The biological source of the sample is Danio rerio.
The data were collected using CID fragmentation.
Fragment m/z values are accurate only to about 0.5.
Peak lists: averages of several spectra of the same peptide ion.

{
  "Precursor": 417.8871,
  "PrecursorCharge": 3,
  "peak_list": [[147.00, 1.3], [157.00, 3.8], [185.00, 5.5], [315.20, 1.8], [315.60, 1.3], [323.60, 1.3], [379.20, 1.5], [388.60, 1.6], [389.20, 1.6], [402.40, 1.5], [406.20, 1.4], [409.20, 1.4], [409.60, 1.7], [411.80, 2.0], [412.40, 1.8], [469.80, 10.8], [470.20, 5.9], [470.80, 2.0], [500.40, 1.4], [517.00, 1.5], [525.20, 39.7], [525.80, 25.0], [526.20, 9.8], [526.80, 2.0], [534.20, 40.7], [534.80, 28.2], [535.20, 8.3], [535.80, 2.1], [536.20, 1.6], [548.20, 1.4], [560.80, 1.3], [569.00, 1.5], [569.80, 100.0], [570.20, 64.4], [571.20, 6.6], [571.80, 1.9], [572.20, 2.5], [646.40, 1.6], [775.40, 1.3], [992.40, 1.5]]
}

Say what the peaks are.
y7(2+) (469.80), y8(2+) +E (534.20), y9(2+) +A (569.80), b2 +IA (185.00), y8-H2O(2+) (525.20), a2 (157.00)

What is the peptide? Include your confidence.
- IAEYEKELEK, high

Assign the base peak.
m/z: 569.80 | Ion: y9(2+) | Description: the last 9 residues (AEYEKELEK), charge 2+

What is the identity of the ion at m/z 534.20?
Peak at m/z 534.20, assigned y8(2+): the last 8 residues (EYEKELEK), charge 2+.

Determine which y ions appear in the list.
y7, y8 and y9.

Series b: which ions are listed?
b2.